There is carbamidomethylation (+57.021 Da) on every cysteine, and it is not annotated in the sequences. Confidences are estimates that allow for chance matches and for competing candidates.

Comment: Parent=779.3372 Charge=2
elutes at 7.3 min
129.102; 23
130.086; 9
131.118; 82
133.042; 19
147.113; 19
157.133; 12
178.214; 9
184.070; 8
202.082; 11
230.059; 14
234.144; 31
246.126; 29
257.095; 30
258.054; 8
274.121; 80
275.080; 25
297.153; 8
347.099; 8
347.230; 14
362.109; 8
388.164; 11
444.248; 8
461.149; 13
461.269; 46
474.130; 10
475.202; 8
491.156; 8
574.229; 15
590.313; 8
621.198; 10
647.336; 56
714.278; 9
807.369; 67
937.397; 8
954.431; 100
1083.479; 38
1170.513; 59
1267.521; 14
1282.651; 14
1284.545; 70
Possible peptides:
* LCNSEFCGENLSK | 0.99
Chemical formula: C63H100N18O24S2; Precursor error: -0.1 ppm; Intensity explained: 77%; Bonds covered: 11 of 12; Observed mass: 1556.660 Da; Order not fixed by the main ion series: L1-C2
What each peak is: 129.102: y1-H2O | 130.086: y1-NH3 | 133.042: imm. C(cam) | 147.113: y1 | 184.070: int. NS-H2O | 202.082: int. NS | 234.144: y2 | 246.126: a2 | 274.121: b2 | 275.080: int. CN | 347.099: int. CGE | 347.230: y3 | 388.164: b3 | 444.248: y4-NH3 | 461.269: y4 | 475.202: b4 | 491.156: int. CNSE | 590.313: y5 | 647.336: y6 | 714.278: y12-NH3++ | 807.369: y7 | 937.397: y8-NH3 | 954.431: y8 | 1083.479: y9 | 1170.513: y10 | 1267.521: y11-NH3 | 1284.545: y11

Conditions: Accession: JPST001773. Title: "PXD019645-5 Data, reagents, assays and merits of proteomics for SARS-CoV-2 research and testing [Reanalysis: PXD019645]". Digestion enzyme: trypsin. Data acquired on Orbitrap Fusion Lumos.